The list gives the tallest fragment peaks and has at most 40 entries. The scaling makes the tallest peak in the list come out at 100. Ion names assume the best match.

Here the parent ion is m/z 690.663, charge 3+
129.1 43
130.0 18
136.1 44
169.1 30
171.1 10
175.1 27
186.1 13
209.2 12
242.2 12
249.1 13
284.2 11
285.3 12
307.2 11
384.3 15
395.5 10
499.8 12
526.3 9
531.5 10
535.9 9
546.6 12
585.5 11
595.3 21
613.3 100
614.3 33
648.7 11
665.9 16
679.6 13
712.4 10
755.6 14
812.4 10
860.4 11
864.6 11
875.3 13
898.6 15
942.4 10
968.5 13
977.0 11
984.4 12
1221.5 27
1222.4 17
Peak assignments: y1 +R = 175.1 | y5 = 613.3 | y5^2 = 307.2 | y6 +V = 712.4 | b6 = 860.4 | b8^2 +MT = 546.6 | b9 +E = 1221.5 | y5-H2O = 595.3 | y9-H2O^2 = 531.5 | immonium Y = 136.1 | y5 isotope = 614.3 | b9 isotope = 1222.4
Possible sequences:
1. FDRDYYMTEHVPLVER: 0.90
PTMs: none | Calculated monoisotopic mass: 2068.9677 Da | Matched intensity: 45% | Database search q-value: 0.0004 | Protein: Ethyl tert-butyl ether degradation EthD (MSMEG_2953, A0QWI4) | Species: Mycolicibacterium smegmatis

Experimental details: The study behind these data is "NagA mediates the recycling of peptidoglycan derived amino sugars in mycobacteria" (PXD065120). The sample originates from Mycolicibacterium smegmatis. Experimental condition: material: whole cells; medium: Middlebrook 7H9; time: mid-exponential phase (OD600 0.8); genotype: nagA deletion mutant. Digested with trypsin. The data come from Orbitrap Fusion. Expect fragment mass errors of up to 0.5 m/z.